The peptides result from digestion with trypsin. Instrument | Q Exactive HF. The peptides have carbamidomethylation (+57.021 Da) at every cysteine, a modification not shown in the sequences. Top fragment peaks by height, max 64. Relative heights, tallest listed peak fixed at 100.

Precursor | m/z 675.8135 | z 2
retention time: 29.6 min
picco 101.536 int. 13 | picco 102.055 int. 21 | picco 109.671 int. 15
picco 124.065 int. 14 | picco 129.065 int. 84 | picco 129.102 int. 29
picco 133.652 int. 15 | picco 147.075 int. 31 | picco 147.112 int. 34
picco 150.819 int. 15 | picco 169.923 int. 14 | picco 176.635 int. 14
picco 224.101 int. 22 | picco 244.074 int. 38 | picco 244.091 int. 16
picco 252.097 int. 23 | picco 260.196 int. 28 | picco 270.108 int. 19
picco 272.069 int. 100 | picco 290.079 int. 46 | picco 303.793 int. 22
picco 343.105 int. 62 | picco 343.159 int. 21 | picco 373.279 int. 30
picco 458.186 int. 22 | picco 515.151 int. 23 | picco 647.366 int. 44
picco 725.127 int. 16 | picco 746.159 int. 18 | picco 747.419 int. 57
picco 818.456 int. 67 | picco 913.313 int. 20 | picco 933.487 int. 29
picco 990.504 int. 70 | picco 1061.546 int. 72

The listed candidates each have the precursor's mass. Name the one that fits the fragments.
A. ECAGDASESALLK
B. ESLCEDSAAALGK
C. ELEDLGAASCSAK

A, which is ECAGDASESALLK. Matched b and y ion counts: 9 for A, 1 for B and 1 for C.

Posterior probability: 99%
Explained peaks: a1 = 102.06 | int AG = 129.07 | y1-H2O = 129.10 | y1 = 147.11 | int AGD = 244.09 | y2 = 260.20 | b2-H2O = 272.07 | b2 = 290.08 | b3-H2O = 343.11 | y3 = 373.28 | b5-H2O = 515.15 | y7 = 747.42 | y8 = 818.46 | y9 = 933.49 | y10 = 990.50 | y11 = 1061.55